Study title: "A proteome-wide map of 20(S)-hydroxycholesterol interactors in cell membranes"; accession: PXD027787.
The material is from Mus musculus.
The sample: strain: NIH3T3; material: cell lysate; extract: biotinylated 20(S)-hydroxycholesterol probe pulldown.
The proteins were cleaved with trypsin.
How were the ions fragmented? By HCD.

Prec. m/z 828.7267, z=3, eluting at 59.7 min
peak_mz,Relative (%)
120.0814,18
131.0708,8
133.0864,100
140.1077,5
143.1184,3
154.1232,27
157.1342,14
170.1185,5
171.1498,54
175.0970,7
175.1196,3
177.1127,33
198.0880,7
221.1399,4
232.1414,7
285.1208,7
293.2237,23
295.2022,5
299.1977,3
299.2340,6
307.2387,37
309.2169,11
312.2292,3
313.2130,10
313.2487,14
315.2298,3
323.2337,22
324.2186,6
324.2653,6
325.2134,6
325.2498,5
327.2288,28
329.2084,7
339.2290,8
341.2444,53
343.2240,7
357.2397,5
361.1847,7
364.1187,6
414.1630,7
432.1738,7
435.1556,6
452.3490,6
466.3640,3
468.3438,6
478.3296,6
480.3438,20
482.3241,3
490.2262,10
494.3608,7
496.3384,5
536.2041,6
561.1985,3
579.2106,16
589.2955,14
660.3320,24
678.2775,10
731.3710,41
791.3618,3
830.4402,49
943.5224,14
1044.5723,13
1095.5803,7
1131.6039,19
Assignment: [+43.0058]-TASEM[+15.9949]VLADDNFSTIVAAVEEGR
Confidence: 0.85
Modifications: carbamylation on the N-terminus and oxidation on M5; Elemental formula: C103H166N28O41S; Error: +3.9 ppm; Explained intensity: 33%; Residues whose order the peaks leave open: T1-E4, A8-F12
Assigned peaks:
120.08: imm(F)
175.12: y_1
198.09: b_2-H2O
232.14: y_2
285.12: b_3-H2O
361.18: y_3
364.12: SEM[+15.9949] internal
414.16: b_4-H2O
432.17: b_4
435.16: ASEM[+15.9949] internal
490.23: y_4
561.20: b_5-H2O
579.21: b_5
589.30: y_5
660.33: y_6
678.28: b_6
731.37: y_7
791.36: b_7
830.44: y_8
943.52: y_9
1044.57: y_10
1131.60: y_11